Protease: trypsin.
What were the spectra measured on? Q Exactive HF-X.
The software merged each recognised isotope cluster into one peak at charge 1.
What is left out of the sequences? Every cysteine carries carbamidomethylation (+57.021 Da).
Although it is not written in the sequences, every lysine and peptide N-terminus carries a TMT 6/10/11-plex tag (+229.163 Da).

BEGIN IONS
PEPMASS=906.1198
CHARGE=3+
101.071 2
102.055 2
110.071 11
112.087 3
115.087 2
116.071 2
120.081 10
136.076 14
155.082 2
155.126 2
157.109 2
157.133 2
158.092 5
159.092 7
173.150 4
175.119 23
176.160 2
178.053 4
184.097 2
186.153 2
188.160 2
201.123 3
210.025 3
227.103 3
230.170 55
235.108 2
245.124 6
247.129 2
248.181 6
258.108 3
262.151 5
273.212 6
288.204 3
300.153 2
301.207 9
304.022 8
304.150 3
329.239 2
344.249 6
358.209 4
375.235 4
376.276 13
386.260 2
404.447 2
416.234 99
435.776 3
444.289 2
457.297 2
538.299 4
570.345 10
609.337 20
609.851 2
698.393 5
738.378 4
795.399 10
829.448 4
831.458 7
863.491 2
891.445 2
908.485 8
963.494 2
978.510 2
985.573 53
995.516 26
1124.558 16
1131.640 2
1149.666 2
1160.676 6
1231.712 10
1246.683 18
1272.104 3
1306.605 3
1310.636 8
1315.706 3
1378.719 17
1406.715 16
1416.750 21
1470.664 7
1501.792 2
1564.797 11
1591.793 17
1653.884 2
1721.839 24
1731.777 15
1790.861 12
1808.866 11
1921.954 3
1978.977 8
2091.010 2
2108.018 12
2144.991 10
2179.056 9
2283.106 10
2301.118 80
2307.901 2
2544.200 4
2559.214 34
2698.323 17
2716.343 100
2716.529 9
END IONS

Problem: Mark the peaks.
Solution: 175.119 = y_1 +R | 262.151 = y_2 +S | 375.235 = y_3 +L | 538.299 = y_4 +Y | 609.337 = y_5 +A | 738.378 = y_6 +E | 795.399 = y_7 +G | 908.485 = y_8 +L | 995.516 = y_9 +S | 1124.558 = y_10 +E | 1310.636 = y_11 +W | 1470.664 = y_12 +C | 1731.777 = y_14 +FN | 2301.118 = y_17 +PKD | 301.207 = b_1 +A | 416.234 = b_2 +D | 435.776 = b_4^2 +PK | 985.573 = b_5 +D | 1246.683 = b_7 +FN | 1406.715 = b_8 +C | 1721.839 = b_10 +WE | 1808.866 = b_11 +S | 1921.954 = b_12 +L | 1978.977 = b_13 +G | 2108.018 = b_14 +E | 2179.056 = b_15 +A | 157.109 = y_1-18 | 158.092 = y_1-17 | 245.124 = y_2-17 | 358.209 = y_3-17 | 2283.106 = y_17-18 | 1790.861 = b_11-18 | 273.212 = a_1 | 1378.719 = a_8 | 2716.343 = precursor | 201.123 = internal-SL | 235.108 = internal-AY | 258.108 = internal-GEA | 300.153 = internal-LGE | 570.345 = internal-DPK | 831.458 = internal-PKDFN | 102.055 = Imm-E | 112.087 = Imm-R-17 | 120.081 = Imm-F | 136.076 = Imm-Y | 159.092 = Imm-W | 230.170 = whole tag

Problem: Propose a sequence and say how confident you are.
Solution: ADPKDFNCWESLGEAYLSR, 99%

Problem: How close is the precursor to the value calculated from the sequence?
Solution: Computed m/z 906.1196, giving +0.3 ppm error.

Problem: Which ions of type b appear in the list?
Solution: b1, b2, b4, b5, b7, b8, b10, b11, b12, b13, b14 and b15.

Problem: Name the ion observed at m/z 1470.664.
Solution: The ion y_12 gives the peak at m/z 1470.664; it corresponds to the last 12 residues (CWESLGEAYLSR), charge 1+.

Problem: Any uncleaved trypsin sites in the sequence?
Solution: Missed cleavages: 1; C-terminal to K4.